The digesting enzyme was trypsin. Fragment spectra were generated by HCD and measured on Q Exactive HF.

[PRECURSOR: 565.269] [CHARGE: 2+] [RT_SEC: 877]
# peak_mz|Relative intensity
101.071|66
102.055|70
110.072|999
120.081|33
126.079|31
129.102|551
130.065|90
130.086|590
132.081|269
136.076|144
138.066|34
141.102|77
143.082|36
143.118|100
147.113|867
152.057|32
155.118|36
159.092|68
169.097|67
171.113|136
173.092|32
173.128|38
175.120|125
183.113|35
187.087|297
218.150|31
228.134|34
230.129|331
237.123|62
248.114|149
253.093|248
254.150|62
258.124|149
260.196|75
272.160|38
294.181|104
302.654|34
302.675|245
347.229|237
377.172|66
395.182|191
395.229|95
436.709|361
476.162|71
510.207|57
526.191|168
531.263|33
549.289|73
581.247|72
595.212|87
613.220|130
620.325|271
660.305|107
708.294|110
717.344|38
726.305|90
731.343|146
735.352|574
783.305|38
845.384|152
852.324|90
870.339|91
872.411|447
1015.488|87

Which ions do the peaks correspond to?
110.07 imm H; 129.10 y(1)-H2O; 130.09 y(1)-NH3; 147.11 y(1); 159.09 imm W; 230.13 a(2); 253.09 HD internal; 258.12 b(2); 260.20 y(2); 347.23 y(3); 377.17 b(3)-H2O; 395.18 b(3); 436.71 y(8)^2; 510.21 b(4); 549.29 y(5); 581.25 b(5); 620.33 y(6); 717.34 y(7)-H2O; 735.35 y(7); 783.31 b(7); 852.32 b(8)-H2O; 870.34 b(8); 872.41 y(8)

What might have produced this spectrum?
1. AWHDASDSIK - firm, 99%

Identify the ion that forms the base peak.
m/z: 110.072 | Ion: imm H | Description: the immonium ion of histidine